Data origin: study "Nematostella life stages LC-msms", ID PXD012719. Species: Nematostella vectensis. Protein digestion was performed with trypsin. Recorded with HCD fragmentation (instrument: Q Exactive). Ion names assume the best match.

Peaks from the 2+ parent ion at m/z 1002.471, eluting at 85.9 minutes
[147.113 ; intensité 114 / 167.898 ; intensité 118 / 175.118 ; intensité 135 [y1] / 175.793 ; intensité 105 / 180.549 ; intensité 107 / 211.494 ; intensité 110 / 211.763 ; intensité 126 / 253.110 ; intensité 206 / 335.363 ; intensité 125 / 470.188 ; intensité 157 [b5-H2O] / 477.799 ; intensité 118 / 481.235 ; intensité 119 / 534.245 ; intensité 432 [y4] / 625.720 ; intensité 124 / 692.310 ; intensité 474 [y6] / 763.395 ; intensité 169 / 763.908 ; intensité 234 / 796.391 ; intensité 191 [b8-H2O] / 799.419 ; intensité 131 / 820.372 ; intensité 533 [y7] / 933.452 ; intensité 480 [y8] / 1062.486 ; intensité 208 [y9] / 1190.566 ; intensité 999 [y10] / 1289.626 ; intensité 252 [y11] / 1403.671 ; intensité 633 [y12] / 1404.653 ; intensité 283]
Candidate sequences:
1) EGVDSLNVQELQSAC[+57.0215]QAR (90%)
Calculated monoisotopic mass: 2002.9378 Da
Backbone bonds with an ion: 9 of 17
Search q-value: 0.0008
Precursor neutral mass: 2002.927 Da